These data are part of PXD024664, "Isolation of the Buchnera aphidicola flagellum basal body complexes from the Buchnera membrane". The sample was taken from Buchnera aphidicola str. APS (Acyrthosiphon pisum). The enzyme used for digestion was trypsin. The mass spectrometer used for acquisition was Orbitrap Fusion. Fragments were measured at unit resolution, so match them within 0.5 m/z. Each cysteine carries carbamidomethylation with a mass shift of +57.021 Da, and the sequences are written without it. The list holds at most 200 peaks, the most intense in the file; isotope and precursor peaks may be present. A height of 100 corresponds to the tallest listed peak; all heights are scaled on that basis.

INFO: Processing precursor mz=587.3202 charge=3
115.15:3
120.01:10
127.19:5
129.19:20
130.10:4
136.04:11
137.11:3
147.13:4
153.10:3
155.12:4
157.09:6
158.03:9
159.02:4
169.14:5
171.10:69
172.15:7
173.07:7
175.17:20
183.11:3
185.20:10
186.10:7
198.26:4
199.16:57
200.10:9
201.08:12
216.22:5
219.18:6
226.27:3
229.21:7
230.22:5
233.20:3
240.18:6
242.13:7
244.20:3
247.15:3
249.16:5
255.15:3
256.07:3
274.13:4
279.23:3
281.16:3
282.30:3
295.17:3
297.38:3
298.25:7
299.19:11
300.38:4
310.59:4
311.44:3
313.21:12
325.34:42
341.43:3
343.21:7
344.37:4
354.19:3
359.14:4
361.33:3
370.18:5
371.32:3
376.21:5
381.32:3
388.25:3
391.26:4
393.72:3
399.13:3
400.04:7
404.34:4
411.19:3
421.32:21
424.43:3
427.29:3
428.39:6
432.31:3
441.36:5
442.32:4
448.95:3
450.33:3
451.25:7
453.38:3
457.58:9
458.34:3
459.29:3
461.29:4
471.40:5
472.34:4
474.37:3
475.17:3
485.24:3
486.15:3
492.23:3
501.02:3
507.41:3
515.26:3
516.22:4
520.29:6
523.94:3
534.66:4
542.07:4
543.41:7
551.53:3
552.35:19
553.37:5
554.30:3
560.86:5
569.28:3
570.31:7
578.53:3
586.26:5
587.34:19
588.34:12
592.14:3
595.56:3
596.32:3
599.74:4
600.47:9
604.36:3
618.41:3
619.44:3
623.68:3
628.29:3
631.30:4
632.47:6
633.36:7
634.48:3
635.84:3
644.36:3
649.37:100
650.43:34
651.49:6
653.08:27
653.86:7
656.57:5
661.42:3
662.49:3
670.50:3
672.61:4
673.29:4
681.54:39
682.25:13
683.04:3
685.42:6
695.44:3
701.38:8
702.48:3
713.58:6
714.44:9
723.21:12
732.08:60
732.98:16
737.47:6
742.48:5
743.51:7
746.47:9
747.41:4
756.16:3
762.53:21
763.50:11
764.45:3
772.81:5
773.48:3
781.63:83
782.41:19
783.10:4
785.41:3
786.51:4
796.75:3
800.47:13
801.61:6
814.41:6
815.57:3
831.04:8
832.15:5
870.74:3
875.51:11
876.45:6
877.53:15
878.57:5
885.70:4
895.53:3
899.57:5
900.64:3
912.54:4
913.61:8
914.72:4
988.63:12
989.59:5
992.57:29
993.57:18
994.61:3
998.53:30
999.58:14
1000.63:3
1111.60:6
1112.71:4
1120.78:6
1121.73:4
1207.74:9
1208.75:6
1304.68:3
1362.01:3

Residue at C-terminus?
Arginine, written R.

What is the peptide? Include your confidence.
VVVTGPSKDDIPMFVR 99%

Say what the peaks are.
y5: 649.37
y14(2+): 781.63
a2: 171.10
y13(2+): 732.08
b2: 199.16
y5(2+): 325.34
y12(2+): 681.54
y5 13C: 650.43
b10: 998.53
y8: 992.57
y11(2+): 653.08
y3: 421.32
y6: 762.53
y1: 175.17
y4: 552.35
y8 13C: 993.57
y7: 877.53
b10 13C: 999.58
y6 13C: 763.50
immonium F: 120.01
y10: 1207.74
y15(2+): 831.04
b3: 298.25
b11: 1111.60
y7 13C: 878.57
b11 13C: 1112.71
y11: 1304.68

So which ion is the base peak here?
Ion: y5. m/z: 649.37. Corresponds to the last 5 residues (PMFVR), charge 1+.

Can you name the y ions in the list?
y1, y3, y4, y5, y6, y7, y8, y10, y11, y12, y13, y14 and y15.

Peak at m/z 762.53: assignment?
At m/z 762.53: y6, corresponding to the last 6 residues (IPMFVR), charge 1+.

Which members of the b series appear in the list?
b2, b3, b10 and b11.